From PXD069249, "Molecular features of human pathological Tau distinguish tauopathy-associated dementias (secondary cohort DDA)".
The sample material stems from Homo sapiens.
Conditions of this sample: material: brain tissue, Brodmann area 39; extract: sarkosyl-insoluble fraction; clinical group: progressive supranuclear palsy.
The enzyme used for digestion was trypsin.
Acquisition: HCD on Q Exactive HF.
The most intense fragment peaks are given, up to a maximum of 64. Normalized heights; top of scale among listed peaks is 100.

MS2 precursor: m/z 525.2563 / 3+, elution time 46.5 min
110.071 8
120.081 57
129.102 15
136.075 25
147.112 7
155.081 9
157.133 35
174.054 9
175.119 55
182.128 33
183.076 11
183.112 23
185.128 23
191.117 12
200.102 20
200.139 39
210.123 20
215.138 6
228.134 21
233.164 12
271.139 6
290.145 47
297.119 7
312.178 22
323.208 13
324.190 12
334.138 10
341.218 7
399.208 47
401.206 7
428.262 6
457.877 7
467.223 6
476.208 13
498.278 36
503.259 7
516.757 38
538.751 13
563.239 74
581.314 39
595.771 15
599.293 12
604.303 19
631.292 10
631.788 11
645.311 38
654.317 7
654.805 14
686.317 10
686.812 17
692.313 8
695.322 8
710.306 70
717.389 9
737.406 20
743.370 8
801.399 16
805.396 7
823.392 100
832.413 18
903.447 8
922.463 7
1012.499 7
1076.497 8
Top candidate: LAQANGW[Dioxidation]GVM[Oxidation]VSHR
Assignment confidence: 90%
Modified residues: dioxidation on W7 and oxidation on M10 | Molecular formula: C66H104N22O21S | Calculated mass: 1572.7467 Da | Precursor error: +0.2 ppm | Matched intensity: 35% | Bond coverage: 10 of 13 | Protein match: Alpha-enolase (ENO1, P06733) | Residues: 359-372 | Residues the ladder does not order: L1-A2, G6-W7, G8-V9
Ion assignments: 110.07 -> immonium H; 157.13 -> a2+; 175.12 -> y1+; 185.13 -> b2+; 271.14 -> int(AQA); 312.18 -> y2+; 399.21 -> y3+; 401.21 -> y7++; 498.28 -> y4+; 538.75 -> y9++; 581.31 -> y5-CH4SO+; 595.77 -> y10++; 599.29 -> y11-CH4SO++; 631.29 -> y11++; 631.79 -> y11++ isotope; 645.31 -> y5+; 686.32 -> y12-H2O++; 686.81 -> y12-NH3++; 695.32 -> y12++; 737.41 -> y7-CH4SO+; 801.40 -> y7+; 1012.50 -> y9-CH4SO+; 1076.50 -> b10+